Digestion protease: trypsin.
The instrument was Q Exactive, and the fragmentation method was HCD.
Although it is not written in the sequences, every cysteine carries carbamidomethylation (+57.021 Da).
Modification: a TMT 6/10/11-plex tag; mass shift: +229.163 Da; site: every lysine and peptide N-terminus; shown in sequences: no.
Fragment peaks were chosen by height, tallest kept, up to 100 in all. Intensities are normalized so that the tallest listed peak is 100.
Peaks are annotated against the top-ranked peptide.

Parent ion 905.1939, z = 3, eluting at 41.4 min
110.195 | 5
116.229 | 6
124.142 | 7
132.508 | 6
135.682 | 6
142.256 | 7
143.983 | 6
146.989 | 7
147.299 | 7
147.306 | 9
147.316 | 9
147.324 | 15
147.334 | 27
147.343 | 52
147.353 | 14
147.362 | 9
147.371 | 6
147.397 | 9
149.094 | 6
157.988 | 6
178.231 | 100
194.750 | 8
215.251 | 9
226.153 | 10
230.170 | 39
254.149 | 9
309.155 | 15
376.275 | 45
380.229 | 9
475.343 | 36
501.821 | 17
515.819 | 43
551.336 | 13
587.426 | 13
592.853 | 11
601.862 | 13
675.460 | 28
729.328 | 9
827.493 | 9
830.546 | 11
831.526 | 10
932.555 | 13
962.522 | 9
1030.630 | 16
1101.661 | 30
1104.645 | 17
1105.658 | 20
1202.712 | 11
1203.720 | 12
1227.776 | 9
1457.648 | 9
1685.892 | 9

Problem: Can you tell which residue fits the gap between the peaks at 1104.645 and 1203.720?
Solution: They sit 99.075 apart, and that matches valine (V) (residue mass 99.068).

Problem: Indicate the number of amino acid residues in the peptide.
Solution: It contains 22 residues.

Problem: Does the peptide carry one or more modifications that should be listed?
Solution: No reportable modification.

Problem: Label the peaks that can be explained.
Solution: 376.275 (y(1)), 475.343 (y(2)), 675.460 (y(4)), 932.555 (y(7)), 1104.645 (y(9)), 1203.720 (y(10)), 587.426 (b(1)), 830.546 (b(4)), 1030.630 (b(6)), 515.819 (b(6)^2), 1101.661 (b(7)), 551.336 (b(7)^2), 1202.712 (b(8)), 601.862 (b(8)^2), 592.853 (b(8)-18^2), 254.149 (int(PGV)), 309.155 (int(PGPG)), 230.170 (intact tag)

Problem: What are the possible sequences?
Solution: KATAAEATPGPGVTADAASIVK
Conf.: very strong
Close rivals: none

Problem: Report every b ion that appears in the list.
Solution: b1, b4, b6, b7 and b8.

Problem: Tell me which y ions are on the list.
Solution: y1, y2, y4, y7, y9 and y10.